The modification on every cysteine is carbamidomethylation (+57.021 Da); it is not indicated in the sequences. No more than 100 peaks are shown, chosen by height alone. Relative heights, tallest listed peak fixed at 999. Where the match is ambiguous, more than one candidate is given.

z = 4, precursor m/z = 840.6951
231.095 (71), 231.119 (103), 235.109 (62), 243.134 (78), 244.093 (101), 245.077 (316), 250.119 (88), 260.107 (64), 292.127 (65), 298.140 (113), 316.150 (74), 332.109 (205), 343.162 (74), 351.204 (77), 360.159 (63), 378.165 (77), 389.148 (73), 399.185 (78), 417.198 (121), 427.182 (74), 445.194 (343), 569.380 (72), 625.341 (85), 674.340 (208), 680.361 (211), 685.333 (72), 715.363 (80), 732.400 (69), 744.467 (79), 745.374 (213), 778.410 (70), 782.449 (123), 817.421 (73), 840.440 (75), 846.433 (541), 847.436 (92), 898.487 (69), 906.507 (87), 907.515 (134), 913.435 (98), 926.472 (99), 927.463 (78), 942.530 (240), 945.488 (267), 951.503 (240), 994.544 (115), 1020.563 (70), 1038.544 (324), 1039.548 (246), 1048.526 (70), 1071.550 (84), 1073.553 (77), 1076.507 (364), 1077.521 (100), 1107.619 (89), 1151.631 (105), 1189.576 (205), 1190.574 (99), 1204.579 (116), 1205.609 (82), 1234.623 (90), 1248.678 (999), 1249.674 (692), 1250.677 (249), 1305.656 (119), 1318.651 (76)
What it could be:
- LSDEIAFLQEHLSQGKDTVPLSGTLSLEFGK (0.90)
PTMs: none
Elemental formula: C150H239N37O50
Precursor error: +6.4 ppm
Matched intensity: 40%
Bond coverage: 8 of 30
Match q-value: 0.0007
Annotation: 1248.678 y12, 1249.674 y12 iso1, 445.194 b4, 1038.544 y10, 1250.677 y12 iso2, 1039.548 y10 iso1, 951.503 y9, 680.361 y6, 332.109 internal SDE, 417.198 a4, 298.140 b3-H2O, 1151.631 y11, 351.204 y3, 316.150 b3, 427.182 b4-H2O

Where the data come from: Sample from Streptococcus mutans serotype C. Experimental condition: material: cytoplasmic membrane; medium: Terleckyj defined medium; genotype: sfp deletion. The protein sample was treated with trypsin for digestion. The mass spectrometer was Q Exactive HF.